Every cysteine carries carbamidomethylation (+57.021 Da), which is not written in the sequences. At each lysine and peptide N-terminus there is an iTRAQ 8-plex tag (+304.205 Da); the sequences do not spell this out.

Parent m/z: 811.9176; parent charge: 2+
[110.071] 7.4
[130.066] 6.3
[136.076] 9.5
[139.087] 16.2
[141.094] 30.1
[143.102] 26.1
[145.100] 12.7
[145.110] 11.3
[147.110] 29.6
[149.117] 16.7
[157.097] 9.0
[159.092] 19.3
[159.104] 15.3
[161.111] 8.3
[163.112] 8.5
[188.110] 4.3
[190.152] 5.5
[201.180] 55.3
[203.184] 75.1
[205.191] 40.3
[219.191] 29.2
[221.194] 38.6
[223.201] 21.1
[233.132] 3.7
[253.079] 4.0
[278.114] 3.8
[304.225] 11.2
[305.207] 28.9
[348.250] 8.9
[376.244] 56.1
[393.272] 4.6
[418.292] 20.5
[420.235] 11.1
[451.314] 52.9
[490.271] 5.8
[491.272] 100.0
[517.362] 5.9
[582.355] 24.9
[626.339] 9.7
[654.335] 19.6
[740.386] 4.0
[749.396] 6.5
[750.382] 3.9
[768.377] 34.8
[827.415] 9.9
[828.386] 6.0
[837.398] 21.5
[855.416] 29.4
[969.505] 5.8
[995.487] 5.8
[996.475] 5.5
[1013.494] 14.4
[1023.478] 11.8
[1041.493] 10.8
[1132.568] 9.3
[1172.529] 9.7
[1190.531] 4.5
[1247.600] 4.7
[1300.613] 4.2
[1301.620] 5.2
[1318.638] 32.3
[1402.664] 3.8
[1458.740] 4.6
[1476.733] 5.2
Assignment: ADYNSWMK (confidence 0.99)
Theoretical neutral mass: 1621.8384 Da
Error: -10.9 ppm
Backbone bonds with an ion: 7 of 7
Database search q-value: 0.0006
Ion assignments: y1 (451.314), y2 (582.355), y5 (969.505), y6 (1132.568), y7 (1247.600), b1 (376.244), b2 (491.272), b3 (654.335), b4 (768.377), b5 (855.416), b6 (1041.493), b7 (1172.529), b5-H2O (837.398), b6-H2O (1023.478), a1 (348.250), a3 (626.339), a4 (740.386), a5 (827.415), a6 (1013.494), imm Y (136.076), imm W (159.092)

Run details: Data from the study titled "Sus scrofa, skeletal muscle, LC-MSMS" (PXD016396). Biological source: Sus scrofa domesticus. The protease used was trypsin. Instrument: Orbitrap Fusion (fragmentation by HCD).